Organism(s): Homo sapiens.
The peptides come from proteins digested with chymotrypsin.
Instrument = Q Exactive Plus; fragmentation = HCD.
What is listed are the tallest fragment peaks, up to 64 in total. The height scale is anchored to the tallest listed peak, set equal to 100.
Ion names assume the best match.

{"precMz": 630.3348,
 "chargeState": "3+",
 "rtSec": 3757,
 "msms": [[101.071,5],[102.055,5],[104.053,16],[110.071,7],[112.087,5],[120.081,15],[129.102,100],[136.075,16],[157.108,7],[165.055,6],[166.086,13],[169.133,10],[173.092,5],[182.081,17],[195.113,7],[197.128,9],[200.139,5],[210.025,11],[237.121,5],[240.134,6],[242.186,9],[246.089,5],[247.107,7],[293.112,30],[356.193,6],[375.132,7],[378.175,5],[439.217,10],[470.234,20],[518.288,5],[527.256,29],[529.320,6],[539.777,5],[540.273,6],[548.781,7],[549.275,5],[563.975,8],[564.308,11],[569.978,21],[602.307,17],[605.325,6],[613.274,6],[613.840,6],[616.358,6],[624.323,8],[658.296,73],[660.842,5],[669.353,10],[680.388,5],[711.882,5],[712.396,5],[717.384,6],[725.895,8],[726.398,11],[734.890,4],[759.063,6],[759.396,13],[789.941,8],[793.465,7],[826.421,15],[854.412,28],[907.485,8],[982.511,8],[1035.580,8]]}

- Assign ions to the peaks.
  * 182.08 = y1
* 439.22 = y3
* 907.49 = y7
* 1035.58 = y8
* 616.36 = y10^2+
* 470.23 = b4
* 527.26 = b5
* 658.30 = b6
* 378.18 = b7^2+
* 854.41 = b8
* 982.51 = b9
* 548.78 = b10^2+
* 605.33 = b11^2+
* 669.35 = b12^2+
* 725.90 = b13^2+
* 789.94 = b14^2+
* 293.11 = y2-18
* 539.78 = b10-18^2+
* 660.84 = b12-17^2+
* 717.38 = b13-17^2+
* 826.42 = a8
* 169.13 = internal-PV-28
* 197.13 = internal-PV
* 242.19 = internal-LK
* 356.19 = internal-NLQ
* 101.07 = immonium Q
* 102.06 = immonium E
* 104.05 = immonium M
* 112.09 = immonium R-17
* 136.08 = immonium Y
* 726.40 = b13^2+ iso1

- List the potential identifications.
  RTPDGMPVKNLQLKEY
Estimated probability: 99%

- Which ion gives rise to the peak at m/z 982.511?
  It is b9 at m/z 982.511: the first 9 residues (RTPDGMPVK), charge 1+.

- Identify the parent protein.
  RNA-binding protein 6 (RBM6, P78332), residues 477 to 492.